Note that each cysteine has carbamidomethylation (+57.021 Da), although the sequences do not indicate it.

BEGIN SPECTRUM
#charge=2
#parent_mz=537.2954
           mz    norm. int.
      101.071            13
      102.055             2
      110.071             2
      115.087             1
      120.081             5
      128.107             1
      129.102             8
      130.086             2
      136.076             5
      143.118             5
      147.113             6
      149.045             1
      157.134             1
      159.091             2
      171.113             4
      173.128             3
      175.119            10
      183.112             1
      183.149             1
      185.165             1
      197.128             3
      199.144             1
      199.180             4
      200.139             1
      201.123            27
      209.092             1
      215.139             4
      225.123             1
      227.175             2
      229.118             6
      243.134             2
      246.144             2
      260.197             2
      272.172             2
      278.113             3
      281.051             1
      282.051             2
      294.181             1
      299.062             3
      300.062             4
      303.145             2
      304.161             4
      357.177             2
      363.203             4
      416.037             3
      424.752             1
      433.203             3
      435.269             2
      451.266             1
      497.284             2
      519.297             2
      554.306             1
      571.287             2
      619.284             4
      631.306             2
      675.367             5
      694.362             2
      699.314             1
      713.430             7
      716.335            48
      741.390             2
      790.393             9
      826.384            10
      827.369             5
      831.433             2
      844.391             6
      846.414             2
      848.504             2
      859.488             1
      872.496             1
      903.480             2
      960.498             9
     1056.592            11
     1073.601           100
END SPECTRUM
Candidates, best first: {"IGIDGTADAIK": 0.90}
Calculated mass: 1072.5764 Da; Precursor error: -0.2 ppm; Intensity explained: 13%; Bonds covered: 6 of 10; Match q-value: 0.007; Measured neutral mass: 1072.576 Da; Residues the ladder does not order: G5-A9
Fragment ions:
* 790.393 = y(8)+
* 960.498 = y(10)+
* 129.102 = y(1)-H2O+
* 147.113 = y(1)+
* 143.118 = a(2)+
* 675.367 = y(7)+
* 171.113 = b(2)+
* 903.480 = y(9)+
* 130.086 = y(1)-NH3+
* 260.197 = y(2)+

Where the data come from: Organism: Nicotiana benthamiana. Conditions of this sample: material: leaf nuclear fractions and isolated Cajal bodies; extract: fluorescence-activated sorted nuclei and particles, crosslink reversed; method: label-free, Orbitrap Exploris 480, top20 HCD; pooled peak list. The proteins were cleaved with trypsin. Fragments with a clear isotope pattern were recalculated as singly charged ions.